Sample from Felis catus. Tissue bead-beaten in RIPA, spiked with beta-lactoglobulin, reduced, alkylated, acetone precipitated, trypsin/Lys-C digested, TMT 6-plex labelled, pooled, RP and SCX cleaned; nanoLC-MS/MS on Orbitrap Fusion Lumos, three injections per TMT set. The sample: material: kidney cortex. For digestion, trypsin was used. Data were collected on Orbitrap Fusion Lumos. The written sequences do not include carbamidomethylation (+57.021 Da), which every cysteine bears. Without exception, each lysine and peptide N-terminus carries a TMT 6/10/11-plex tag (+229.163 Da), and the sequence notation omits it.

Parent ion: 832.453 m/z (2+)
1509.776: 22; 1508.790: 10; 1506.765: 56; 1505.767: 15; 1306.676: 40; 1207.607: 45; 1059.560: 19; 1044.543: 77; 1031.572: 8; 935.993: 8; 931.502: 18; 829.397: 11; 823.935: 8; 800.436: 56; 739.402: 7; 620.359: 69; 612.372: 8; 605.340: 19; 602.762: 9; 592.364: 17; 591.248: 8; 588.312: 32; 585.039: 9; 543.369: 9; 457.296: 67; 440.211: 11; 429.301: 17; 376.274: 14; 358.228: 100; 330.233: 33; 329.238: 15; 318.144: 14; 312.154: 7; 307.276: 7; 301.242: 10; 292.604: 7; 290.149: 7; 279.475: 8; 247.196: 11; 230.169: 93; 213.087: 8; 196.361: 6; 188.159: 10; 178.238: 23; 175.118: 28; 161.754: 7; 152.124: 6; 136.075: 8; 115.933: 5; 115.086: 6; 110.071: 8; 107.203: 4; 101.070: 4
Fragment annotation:
175.118 → y1
605.340 → y5
1044.543 → y9
1207.607 → y10
1306.676 → y11
358.228 → b1
457.296 → b2
620.359 → b3
931.502 → b6
1059.560 → b7
588.312 → y5-NH3
330.233 → a1
429.301 → a2
592.364 → a3
1031.572 → a7
823.935 → parent-NH3++
213.087 → int PD
312.154 → int PDV
318.144 → int PGY
440.211 → int PDVQ
101.070 → immonium Q
136.075 → immonium Y
230.169 → intact tag
Candidates, best first: {"QVYPDVQPGYLR": 0.99}
Molecular formula: C74[13C]4H119N18[15N]O21; Share of listed intensity explained: 66%; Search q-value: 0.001; Species: Felis catus; Stretches of unproven order: P4-V6, P8-L11